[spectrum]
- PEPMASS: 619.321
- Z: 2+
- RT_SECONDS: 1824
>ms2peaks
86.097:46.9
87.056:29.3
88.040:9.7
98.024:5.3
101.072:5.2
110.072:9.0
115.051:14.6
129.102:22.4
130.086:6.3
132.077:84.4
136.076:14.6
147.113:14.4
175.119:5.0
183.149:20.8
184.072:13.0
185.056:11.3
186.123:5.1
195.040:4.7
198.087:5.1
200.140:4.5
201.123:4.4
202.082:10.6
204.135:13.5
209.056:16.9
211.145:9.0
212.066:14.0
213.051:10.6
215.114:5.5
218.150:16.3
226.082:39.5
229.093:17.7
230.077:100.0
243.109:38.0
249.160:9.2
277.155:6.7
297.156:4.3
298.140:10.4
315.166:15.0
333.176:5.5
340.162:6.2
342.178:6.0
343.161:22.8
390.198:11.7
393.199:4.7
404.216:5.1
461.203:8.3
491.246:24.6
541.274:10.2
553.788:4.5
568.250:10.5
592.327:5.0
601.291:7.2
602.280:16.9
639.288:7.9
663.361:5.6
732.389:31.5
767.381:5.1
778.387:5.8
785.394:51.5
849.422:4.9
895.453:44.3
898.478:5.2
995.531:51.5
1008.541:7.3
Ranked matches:
- NQPLPFHAN(deam)AK (98%)
Mods: deamidation on N9
Molecular formula: C56H84N16O16
Monoisotopic mass: 1236.6251 Da
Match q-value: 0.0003
Source protein: DSBA-like thioredoxin domain protein (MXAN_3206, Q1D7G6)
Precursor neutral mass: 1236.627 Da
Labelled peaks: Imm-L/I at 86.097; a1 at 87.056; Imm-Q at 101.072; Imm-H at 110.072; y1-H2O at 129.102; y1-NH3 at 130.086; y1 at 147.113; y2-H2O at 200.140; y2-NH3 at 201.123; a2 at 215.114; y2 at 218.150; b2-NH3 at 226.082; b2 at 243.109; y3-H2O at 315.166; y3 at 333.176; b3 at 340.162; y7^2 at 393.199; y4 at 404.216; y5 at 541.274; y10-NH3^2 at 553.788; internal PFHAN(deam) at 568.250; internal PLPFH at 592.327; internal PFHAN(deam)A at 639.288; internal PLPFHA at 663.361; y7 at 785.394; y8 at 898.478; y9 at 995.531

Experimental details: The sample derives from Myxococcus xanthus DK 1622. Sample conditions: strain: DK1622 derivative. The protein sample was treated with trypsin for digestion. MS/MS acquired on Q Exactive.